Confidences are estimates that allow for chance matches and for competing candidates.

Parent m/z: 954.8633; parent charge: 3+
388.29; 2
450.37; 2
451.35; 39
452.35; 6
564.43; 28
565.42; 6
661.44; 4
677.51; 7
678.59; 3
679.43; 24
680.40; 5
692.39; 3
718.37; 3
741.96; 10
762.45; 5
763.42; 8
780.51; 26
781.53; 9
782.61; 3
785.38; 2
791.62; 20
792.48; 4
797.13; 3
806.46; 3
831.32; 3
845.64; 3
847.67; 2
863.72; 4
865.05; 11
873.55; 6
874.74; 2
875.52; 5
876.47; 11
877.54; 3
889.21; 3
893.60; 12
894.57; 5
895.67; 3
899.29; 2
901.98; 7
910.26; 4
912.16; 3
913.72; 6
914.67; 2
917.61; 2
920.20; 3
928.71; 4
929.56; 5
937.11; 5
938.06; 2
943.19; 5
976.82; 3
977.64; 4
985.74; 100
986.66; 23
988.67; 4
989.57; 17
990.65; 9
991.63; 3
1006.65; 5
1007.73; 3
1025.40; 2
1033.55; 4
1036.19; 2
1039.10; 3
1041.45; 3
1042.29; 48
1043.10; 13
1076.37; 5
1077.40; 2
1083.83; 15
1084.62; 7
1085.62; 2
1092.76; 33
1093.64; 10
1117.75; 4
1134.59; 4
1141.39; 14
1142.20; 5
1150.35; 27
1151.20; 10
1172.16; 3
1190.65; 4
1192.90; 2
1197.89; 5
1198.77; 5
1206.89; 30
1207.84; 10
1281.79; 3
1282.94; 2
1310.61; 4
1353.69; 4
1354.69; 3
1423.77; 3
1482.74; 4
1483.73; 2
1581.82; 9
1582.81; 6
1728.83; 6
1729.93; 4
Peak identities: 451.35 = y1, 452.35 = y1 13C, 564.43 = y2, 565.42 = y2 13C, 661.44 = y3-H2O, 677.51 = b10 2+, 679.43 = y3, 680.40 = y3 13C, 692.39 = b4, 741.96 = b11 2+, 762.45 = y4-H2O, 763.42 = b5, 780.51 = y4, 781.53 = y4 13C, 791.62 = b12 2+, 865.05 = b13 2+, 876.47 = b6, 877.54 = b6 13C, 893.60 = y5, 894.57 = y5 13C, 985.74 = b15 2+, 988.67 = y6-H2O, 989.57 = b7, 990.65 = b7 13C, 1006.65 = y6, 1007.73 = y6 13C, 1042.29 = b16 2+, 1083.83 = b17-H2O 2+, 1092.76 = b17 2+, 1117.75 = y7-NH3, 1141.39 = b18-H2O 2+, 1150.35 = b18 2+, 1190.65 = b9, 1206.89 = b19 2+, 1281.79 = y8, 1282.94 = y8 13C, 1353.69 = b10, 1354.69 = b10 13C, 1482.74 = b11, 1483.73 = b11 13C, 1581.82 = b12, 1582.81 = b12 13C, 1728.83 = b13, 1729.93 = b13 13C
Putative IDs:
- [TMTpro]-DANSALLSNYEVFQLLTDLK[TMTpro]	99%
Mods: a TMTpro tag on the N-terminus and a TMTpro tag on K20
Formula: C117[13C]14H210N26[15N]4O40
Theoretical neutral mass: 2861.5672 Da
Precursor mass error: +0.3 ppm
Explained intensity: 71%
Precursor neutral mass: 2861.568 Da

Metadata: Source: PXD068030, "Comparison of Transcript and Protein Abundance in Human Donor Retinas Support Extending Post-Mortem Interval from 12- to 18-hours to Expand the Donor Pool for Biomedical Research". Derived from Homo sapiens. Digestion of the proteins employed trypsin. Which instrument and fragmentation? Orbitrap Eclipse and CID. Expect fragment mass errors of up to 0.5 m/z.